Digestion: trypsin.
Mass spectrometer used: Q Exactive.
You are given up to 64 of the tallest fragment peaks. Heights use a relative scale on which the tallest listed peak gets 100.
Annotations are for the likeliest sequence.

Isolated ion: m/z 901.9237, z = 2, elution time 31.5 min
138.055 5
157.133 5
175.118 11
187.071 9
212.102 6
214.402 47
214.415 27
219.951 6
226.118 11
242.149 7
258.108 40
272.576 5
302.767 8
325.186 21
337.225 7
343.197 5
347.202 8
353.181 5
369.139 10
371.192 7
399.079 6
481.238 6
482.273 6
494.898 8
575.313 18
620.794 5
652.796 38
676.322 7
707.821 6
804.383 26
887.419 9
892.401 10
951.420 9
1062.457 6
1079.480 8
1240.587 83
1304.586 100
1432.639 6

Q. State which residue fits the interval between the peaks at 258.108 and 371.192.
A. The match is leucine or isoleucine (L/I): gap 113.084, residue mass 113.084.

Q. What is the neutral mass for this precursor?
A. 1801.833 Da, where the mass equals 2 times (m/z − 1.00728).

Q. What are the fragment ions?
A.
175.118: y1+
347.202: y3+
575.313: y5+
804.383: y8+
951.420: y9+
1079.480: y10+
1304.586: y12+
652.796: y12++
1432.639: y13+
187.071: b2+
258.108: b3+
371.192: b4+
887.419: y9-CH4SO+
1062.457: y10-NH3+
1240.587: y12-CH4SO+
620.794: y12-CH4SO++
707.821: y13-H2O++
353.181: b4-H2O+
481.238: b5-H2O+
343.197: a4+
226.118: internal QP
242.149: internal LQ

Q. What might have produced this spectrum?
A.
* EGALQPQQM(ox)GGDVETAR (99%)

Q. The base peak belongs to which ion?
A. m/z 1304.586: y12+, the last 12 residues (PQQMGGDVETAR), charge 1+.